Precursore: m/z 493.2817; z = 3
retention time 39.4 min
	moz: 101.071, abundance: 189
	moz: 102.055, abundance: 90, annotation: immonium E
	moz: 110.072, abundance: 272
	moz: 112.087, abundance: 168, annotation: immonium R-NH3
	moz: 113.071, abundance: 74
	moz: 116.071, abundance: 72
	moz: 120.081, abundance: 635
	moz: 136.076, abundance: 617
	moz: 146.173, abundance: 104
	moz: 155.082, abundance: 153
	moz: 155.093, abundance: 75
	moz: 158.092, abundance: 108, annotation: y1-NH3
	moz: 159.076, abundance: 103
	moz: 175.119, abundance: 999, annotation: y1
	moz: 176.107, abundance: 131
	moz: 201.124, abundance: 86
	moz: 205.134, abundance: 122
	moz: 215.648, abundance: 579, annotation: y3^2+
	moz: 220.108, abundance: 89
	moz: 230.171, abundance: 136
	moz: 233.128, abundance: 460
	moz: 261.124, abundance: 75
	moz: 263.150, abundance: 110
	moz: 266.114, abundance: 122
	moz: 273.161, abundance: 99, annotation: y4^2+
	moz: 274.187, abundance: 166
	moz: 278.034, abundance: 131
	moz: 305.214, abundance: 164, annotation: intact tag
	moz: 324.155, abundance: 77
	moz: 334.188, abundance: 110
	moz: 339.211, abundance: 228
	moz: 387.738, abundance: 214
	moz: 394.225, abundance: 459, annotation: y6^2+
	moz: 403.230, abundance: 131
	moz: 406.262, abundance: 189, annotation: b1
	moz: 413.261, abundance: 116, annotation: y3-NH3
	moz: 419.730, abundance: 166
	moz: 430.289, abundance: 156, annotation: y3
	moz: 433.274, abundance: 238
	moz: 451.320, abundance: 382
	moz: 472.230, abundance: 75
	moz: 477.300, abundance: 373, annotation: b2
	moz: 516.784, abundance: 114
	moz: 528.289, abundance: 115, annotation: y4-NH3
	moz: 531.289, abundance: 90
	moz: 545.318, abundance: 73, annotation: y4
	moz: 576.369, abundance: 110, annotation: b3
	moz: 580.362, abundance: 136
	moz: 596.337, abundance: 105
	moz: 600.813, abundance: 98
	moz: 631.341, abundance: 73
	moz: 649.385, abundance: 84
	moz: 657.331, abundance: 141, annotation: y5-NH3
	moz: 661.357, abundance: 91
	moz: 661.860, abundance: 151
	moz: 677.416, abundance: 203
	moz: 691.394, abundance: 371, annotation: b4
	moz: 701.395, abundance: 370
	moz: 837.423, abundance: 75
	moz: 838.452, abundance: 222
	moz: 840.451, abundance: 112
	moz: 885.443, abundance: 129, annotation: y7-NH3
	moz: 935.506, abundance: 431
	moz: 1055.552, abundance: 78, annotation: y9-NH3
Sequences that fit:
* (+304.21)-TAVDIEDVRR [99%]
Mods: a TMTpro tag on the N-terminus; Molecular formula: C56[13C]7H109N17[15N]2O21; Precursor error: +0.8 ppm; Matched intensity: 36%; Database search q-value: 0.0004; Neutral mass: 1476.823 Da; Stretches of unproven order: I5-E6, V8-R9

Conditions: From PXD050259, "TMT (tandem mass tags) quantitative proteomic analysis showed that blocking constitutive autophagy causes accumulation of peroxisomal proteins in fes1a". Sample origin: Arabidopsis thaliana. Sample conditions: material: seedlings; medium: MS solid medium. Proteolytic enzyme: trypsin. Acquired on Q Exactive HF with HCD.